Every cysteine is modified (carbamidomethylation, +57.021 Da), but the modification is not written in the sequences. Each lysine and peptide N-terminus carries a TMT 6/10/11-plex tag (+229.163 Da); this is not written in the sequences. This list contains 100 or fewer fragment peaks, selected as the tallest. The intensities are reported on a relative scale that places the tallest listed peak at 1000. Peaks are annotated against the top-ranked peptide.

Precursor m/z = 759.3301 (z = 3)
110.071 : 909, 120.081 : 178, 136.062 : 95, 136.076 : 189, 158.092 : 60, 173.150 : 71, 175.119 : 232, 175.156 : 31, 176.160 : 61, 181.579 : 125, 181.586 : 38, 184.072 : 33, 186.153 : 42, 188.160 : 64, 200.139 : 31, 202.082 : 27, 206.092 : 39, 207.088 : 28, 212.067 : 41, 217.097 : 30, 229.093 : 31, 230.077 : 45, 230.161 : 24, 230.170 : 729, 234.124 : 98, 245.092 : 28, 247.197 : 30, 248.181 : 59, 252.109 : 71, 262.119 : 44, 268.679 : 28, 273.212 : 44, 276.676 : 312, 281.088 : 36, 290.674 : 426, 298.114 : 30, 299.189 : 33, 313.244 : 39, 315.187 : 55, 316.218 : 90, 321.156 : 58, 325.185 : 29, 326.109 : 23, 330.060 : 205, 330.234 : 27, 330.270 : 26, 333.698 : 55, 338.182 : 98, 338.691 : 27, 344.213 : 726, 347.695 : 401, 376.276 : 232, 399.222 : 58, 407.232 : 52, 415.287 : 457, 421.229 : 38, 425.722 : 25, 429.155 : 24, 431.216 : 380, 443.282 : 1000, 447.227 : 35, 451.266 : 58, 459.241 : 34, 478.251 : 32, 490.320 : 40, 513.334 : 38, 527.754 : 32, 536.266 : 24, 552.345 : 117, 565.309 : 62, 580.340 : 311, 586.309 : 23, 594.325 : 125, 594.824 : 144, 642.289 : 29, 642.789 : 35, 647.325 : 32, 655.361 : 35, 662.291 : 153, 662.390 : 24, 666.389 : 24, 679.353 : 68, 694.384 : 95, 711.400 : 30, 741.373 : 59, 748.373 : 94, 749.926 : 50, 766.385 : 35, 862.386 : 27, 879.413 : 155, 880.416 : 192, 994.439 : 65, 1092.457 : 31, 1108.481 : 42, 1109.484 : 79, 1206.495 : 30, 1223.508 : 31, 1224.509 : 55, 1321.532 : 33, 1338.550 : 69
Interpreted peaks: y1 +R (175.119), y2 +Y (338.182), y3 +L (451.266), y4 +N (565.309), y5 +N (679.353), b1 +N (344.213), b2 +V (443.282), b3 +H (580.340), b3^2 (290.674), b4 +N (694.384), b4^2 (347.695), b5^2 +F (421.229), b6^2 +N (478.251), y1-NH3 (158.092), y2-NH3 (321.156), y6-H3PO4 (748.373), y7-H3PO4 (879.413), y8-H3PO4 (994.439), y9-H3PO4 (1108.481), y10-H3PO4 (1223.508), b4-H2O^2 (338.691), a1 (316.218), a2 (415.287), a3 (552.345), a4 (666.389), int(ND-CO) (202.082), int(NN) (229.093), int(ND) (230.077), int(NF-CO) (234.124), int(HN) (252.109), int(NF) (262.119), imm(H) (110.071), imm(F) (120.081), imm(Y) (136.076), intact tag (230.170)
Leading candidate: NVHNFNDNDMS(ph)NNLYR
ID confidence: secure
Modifications: phosphorylation on S11
Formula: C89[13C]4H140N28[15N]O34PS
Precursor mass error: +0.2 ppm
Share of listed intensity explained: 63%
Taxon: Plasmodium falciparum
Measured neutral mass: 2274.968 Da
Order not shown by the fragments: D7-S11

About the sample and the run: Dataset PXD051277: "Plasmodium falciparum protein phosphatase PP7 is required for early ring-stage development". Taxonomy: Plasmodium falciparum 3D7. Recorded for this sample: strain: 3D7 DiCre PP7-HA:loxP; material: schizonts (saponin-lysed parasite pellet); medium: RPMI 1640 with Albumax II in human erythrocytes; extract: SMOAC phosphopeptide enrichment, basic reversed-phase fractionation; tmt channels: vehicle (DMSO) vs rapamycin-induced PP7 disruption, 5 each; fraction: fraction 4. The sample was digested using trypsin. Instrument: Orbitrap Eclipse, HCD.